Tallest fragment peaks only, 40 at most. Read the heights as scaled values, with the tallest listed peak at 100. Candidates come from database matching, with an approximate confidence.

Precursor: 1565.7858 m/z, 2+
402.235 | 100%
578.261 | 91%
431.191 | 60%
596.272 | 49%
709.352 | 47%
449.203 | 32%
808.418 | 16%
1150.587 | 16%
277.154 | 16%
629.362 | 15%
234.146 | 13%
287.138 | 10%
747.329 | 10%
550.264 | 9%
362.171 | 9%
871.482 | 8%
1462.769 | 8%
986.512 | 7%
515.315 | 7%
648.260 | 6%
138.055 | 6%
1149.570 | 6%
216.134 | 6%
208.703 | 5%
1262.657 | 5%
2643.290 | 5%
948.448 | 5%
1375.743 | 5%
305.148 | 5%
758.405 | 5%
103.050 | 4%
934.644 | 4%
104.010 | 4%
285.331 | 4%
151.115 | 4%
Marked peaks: 234.146 y2, 402.235 y4, 515.315 y5, 629.362 y6, 758.405 y7, 871.482 y8, 986.512 y9, 1149.570 y10, 1262.657 y11, 1375.743 y12, 1462.769 y13, 305.148 b2, 362.171 b3, 449.203 b4, 596.272 b5, 709.352 b6, 808.418 b7, 216.134 y2-H2O, 287.138 b2-H2O, 431.191 b4-H2O, 578.261 b5-H2O, 277.154 a2, 648.260 int. PESGYN
Candidate: (ac)-VYGSFLVNPESGYNVSLLYDLENLPASK [90%]
Modified residues: acetylation on the N-terminus | Theoretical neutral mass: 3129.5546 Da | Error: +0.8 ppm | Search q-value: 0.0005 | Protein match: Actin-related protein 2/3 complex subunit 2 (ARPC2, O15144) | Location: 79-106 | Species: Homo sapiens | Precursor neutral mass: 3129.557 Da

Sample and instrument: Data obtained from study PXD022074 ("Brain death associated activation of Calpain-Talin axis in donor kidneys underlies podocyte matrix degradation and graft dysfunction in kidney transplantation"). Taxonomy: Homo sapiens. The study asks whether proteolytic degradation of podocyte cytoskeletal proteins in kidneys donated after brain death relates to post-transplant graft dysfunction. Pooled donor kidney biopsies from suboptimal and good outcome groups were separated by SDS-PAGE, and gel lanes were cut into slices for protein topography and migration analysis (PROTOMAP). Each pool was run in two aliquot lanes. Sample conditions: run type: fraction series; material: kidney cortex biopsy, pooled; fraction: gel slice 17. Digestion of the proteins employed trypsin. The mass spectrometer used for acquisition was Q Exactive HF.